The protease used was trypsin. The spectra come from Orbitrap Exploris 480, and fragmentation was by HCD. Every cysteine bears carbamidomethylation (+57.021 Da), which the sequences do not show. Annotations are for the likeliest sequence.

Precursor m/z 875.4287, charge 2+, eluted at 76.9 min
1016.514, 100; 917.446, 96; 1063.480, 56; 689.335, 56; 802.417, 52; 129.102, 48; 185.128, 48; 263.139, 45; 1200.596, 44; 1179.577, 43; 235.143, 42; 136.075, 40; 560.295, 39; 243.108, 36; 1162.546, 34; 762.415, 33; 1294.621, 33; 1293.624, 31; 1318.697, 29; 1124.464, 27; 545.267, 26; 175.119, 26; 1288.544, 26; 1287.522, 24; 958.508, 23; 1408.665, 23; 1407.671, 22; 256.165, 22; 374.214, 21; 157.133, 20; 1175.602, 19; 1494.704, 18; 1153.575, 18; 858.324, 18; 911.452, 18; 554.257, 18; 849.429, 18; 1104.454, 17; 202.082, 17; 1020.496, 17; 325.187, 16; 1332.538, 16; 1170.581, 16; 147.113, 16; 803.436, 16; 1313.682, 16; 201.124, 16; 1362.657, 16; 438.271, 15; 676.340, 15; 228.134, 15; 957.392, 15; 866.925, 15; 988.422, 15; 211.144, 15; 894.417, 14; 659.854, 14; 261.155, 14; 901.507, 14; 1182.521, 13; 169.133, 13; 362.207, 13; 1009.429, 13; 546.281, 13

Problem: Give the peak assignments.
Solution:
175.12  y1 +R
374.21  y3 +AQ
560.30  y4 +W
689.34  y5 +E
802.42  y6 +I
917.45  y7 +D
1016.51  y8 +V
1179.58  y9 +Y
1293.62  y10 +N
1407.67  y11 +N
1494.70  y12 +S
185.13  b2 +LA
256.17  b3 +A
1162.55  y9-17
325.19  b4-18
554.26  b6-17
157.13  a2
202.08  internal SN
235.14  internal YV-28
263.14  internal YV
136.08  Imm-Y
1294.62  y10 M+1
1408.67  y11 M+1

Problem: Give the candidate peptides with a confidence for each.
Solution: LAASNNYVDIEWAQR, 0.99

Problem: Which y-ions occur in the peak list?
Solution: y1, y3, y4, y5, y6, y7, y8, y9, y10, y11 and y12.